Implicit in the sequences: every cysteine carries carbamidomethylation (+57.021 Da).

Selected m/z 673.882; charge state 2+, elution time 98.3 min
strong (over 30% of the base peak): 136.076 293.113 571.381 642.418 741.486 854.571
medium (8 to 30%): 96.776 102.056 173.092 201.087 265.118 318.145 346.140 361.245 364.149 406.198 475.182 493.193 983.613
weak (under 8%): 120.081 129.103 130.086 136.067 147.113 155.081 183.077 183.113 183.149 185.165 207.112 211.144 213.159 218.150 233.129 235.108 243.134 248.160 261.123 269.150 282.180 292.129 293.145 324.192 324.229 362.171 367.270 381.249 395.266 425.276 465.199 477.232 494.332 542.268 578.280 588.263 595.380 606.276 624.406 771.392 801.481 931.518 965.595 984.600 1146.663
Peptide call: EAYELVAPILTK (prob. 99%)
Mods: none
Molecular formula: C63H103N13O19
Calculated monoisotopic mass: 1345.7493 Da
Bonds covered: 9 of 11
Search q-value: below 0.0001
Protein match: 6-phosphogluconate dehydrogenase, decarboxylating (gnd, P00350)
Residues: 147-158
Protein's organism: Escherichia coli
Peak labels: 102.06 [a1]; 129.10 [y1-H2O]; 130.09 [y1-NH3]; 136.08 [immonium Y]; 147.11 [y1]; 173.09 [a2]; 183.08 [b2-H2O]; 183.15 [int PI-CO]; 185.17 [int LV-CO]; 201.09 [b2]; 207.11 [int AY-CO]; 211.14 [int PI]; 213.16 [int LV]; 235.11 [int AY]; 243.13 [int EL]; 248.16 [y2]; 265.12 [int YE-CO]; 282.18 [int API]; 293.11 [int YE]; 324.23 [int PIL]; 346.14 [b3-H2O]; 361.25 [y3]; 364.15 [b3]; 381.25 [int LVAP]; 395.27 [int APIL]; 406.20 [int YEL]; 425.28 [int PILT]; 465.20 [a4]; 475.18 [b4-H2O]; 477.23 [int AYEL]; 493.19 [b4]; 571.38 [y5]; 578.28 [a5]; 588.26 [b5-H2O]; 606.28 [b5]; 624.41 [y6-H2O]; 642.42 [y6]; 741.49 [y7]; 854.57 [y8]; 965.60 [y9-H2O]; 983.61 [y9]

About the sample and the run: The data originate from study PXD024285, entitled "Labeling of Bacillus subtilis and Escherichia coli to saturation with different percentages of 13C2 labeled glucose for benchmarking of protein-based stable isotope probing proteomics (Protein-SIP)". The study covers Escherichia coli and Bacillus subtilis subsp. subtilis 6051-HGW. Sample conditions: strain: K12; material: cells; medium: M9 minimal medium with glucose; treatment: glucose-2-13C labeling; dose: 0% 13C2 glucose (natural abundance). Peptides were produced with trypsin as the protease. The spectra come from Q Exactive Plus, and fragmentation was by HCD.